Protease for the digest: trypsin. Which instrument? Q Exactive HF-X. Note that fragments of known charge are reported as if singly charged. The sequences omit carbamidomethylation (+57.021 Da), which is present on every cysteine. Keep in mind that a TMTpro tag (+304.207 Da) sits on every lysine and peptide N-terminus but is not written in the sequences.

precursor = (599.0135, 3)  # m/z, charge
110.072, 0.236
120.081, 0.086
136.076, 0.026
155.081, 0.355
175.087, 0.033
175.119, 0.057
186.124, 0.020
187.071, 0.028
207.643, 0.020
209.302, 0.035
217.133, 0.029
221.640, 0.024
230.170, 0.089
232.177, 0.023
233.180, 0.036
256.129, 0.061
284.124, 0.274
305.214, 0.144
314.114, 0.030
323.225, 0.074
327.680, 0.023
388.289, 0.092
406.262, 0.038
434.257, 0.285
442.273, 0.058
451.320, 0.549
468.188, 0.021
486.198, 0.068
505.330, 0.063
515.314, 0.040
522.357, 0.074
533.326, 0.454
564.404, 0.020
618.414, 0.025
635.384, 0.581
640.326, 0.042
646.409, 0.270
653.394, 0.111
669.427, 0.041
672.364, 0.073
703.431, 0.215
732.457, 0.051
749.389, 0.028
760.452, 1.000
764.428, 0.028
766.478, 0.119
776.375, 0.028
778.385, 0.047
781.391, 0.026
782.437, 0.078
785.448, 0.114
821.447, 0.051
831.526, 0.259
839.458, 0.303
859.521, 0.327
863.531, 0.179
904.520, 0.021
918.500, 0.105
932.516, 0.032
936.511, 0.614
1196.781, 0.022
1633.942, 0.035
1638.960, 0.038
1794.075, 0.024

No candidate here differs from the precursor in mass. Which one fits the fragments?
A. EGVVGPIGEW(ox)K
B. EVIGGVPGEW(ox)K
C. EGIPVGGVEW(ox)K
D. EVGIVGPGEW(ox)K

It's B: EVIGGVPGEW(ox)K. b and y ions matched to peaks: 5 for A, 11 for B, 4 for C and 9 for D.

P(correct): 90%
Labelled peaks:
b(5) 760.452
y(5) 936.511
y(2)-H2O 635.384
y(1) 451.320
b(2) 533.326
internal PG 155.081
b(6) 859.521
y(4) 839.458
b(1) 434.257
internal PGE 284.124
b(3) 646.409
a(6) 831.526
b(4) 703.431
intact tag 305.214
y(2) 653.394
y(5)-H2O 918.500
y(3) 782.437
internal PGEW(ox) 486.198
a(2) 505.330
y(4)-H2O 821.447
a(5) 732.457
b(2)-H2O 515.314
a(1) 406.262
internal GE 187.071
y(3)-H2O 764.428
a(3) 618.414